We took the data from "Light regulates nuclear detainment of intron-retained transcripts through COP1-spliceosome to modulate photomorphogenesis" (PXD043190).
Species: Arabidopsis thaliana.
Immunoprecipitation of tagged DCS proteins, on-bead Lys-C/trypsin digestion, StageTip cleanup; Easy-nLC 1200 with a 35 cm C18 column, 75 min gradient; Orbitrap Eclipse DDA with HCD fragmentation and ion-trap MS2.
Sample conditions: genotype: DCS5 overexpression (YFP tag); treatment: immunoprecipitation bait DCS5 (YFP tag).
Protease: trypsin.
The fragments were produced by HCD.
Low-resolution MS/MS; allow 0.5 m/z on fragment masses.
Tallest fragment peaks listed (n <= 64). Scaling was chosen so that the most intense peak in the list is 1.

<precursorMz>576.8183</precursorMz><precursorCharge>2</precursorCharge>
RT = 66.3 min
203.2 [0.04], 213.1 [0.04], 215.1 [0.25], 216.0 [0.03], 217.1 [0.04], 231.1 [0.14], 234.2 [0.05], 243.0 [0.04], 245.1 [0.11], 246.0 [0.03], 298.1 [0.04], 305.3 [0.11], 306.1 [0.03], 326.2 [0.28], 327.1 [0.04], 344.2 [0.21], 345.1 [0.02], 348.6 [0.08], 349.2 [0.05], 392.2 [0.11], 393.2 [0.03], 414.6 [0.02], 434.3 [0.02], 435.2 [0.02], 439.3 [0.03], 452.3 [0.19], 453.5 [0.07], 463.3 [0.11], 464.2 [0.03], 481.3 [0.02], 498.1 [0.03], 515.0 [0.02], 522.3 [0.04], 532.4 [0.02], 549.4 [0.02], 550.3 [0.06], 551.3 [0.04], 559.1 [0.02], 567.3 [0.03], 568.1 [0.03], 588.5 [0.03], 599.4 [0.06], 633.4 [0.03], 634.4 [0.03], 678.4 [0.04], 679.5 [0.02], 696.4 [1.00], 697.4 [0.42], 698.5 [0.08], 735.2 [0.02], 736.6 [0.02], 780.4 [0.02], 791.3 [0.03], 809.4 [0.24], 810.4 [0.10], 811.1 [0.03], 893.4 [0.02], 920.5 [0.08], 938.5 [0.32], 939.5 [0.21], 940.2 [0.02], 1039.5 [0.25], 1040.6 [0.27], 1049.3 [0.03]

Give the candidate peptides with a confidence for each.
#1 ITELPFFASK [99%]

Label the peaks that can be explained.
234.2	y2
305.3	y3
452.3	y4
599.4	y5
696.4	y6
809.4	y7
938.5	y8
1039.5	y9
215.1	b2
344.2	b3
434.3	y4-H2O
435.2	y4-NH3
678.4	y6-H2O
920.5	y8-H2O
326.2	b3-H2O
439.3	b4-H2O
697.4	y6 M+1
810.4	y7 M+1
939.5	y8 M+1

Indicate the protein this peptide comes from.
Malate dehydrogenase 1, mitochondrial (At1g53240, Q9ZP06), residues 287 to 296; the same sequence is also encoded elsewhere (other genes: 7).